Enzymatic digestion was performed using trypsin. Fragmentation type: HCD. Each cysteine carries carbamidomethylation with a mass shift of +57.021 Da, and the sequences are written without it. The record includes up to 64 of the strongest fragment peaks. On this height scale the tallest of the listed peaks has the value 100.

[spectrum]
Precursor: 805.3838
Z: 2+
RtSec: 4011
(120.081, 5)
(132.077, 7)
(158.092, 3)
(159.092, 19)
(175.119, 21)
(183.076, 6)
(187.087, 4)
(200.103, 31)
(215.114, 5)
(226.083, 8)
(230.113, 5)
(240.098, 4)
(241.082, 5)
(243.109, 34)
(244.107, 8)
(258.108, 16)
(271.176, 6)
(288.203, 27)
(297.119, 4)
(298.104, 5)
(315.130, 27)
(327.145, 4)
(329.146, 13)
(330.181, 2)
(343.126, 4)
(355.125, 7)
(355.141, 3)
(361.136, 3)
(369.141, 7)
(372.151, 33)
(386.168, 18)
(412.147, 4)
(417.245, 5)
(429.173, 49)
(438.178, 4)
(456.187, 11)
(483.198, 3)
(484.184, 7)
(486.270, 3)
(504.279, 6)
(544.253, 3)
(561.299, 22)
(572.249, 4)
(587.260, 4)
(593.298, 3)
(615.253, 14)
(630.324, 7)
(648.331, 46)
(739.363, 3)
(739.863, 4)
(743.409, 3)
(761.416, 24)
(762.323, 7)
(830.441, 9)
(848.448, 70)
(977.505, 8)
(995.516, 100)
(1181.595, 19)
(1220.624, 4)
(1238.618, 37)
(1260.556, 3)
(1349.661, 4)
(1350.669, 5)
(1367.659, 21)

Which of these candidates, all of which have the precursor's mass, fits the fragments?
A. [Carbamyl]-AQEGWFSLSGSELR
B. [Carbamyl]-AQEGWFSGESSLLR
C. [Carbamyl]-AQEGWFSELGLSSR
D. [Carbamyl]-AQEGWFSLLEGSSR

The answer is A, [Carbamyl]-AQEGWFSLSGSELR. Looking at matched b and y ions, we get 17 for A, 13 for B, 12 for C and 13 for D.

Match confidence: 0.99
Fragment annotation:
y9 995.516
y8 848.448
b4 429.173
y6 648.331
y11 1238.618
b2 243.109
b3 372.151
y2 288.203
int QEG 315.130
y7 761.416
y5 561.299
y12 1367.659
y1 175.119
y10 1181.595
imm W 159.092
int QE 258.108
b5 615.253
y8-H2O 830.441
y9-H2O 977.505
b2-NH3 226.083
int GW 244.107
b6 762.323
y6-H2O 630.324
b3-NH3 355.125
y4 504.279
y2-NH3 271.176
y3 417.245
y12-H2O isotope 1350.669
imm F 120.081
int QE-CO 230.113
a2 215.114
a5 587.260
y12-H2O 1349.661
int QEG-H2O 297.119
y13-H2O++ isotope 739.863
b4-NH3 412.147
int QE-H2O 240.098
y1-NH3 158.092
int SGSE 361.136
y13-H2O++ 739.363
y7-H2O 743.409
y4-H2O 486.270